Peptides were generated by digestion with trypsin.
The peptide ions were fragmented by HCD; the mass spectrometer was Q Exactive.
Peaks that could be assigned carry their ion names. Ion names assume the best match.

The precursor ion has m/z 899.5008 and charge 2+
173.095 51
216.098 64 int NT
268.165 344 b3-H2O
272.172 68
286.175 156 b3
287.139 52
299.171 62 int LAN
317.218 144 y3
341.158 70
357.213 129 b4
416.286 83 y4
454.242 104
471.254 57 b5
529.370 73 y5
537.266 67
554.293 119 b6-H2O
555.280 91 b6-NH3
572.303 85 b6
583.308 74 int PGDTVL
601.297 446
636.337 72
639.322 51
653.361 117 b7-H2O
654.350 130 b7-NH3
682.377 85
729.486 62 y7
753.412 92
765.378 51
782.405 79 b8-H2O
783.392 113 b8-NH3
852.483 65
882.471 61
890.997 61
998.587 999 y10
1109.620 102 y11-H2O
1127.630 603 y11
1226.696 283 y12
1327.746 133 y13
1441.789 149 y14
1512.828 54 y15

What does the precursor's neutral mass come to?
1796.987 Da = 2 × (m/z − 1.00728).

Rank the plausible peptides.
ATLANTVEPGDTVLVAVK (confidence 0.99)

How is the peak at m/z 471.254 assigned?
The peak at m/z 471.254 is the ion b5, which here means the first 5 residues (ATLAN), charge 1+.

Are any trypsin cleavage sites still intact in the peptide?
Missed cleavages: none.

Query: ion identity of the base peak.
m/z 998.587 is due to y10, that is, the last 10 residues (PGDTVLVAVK), charge 1+.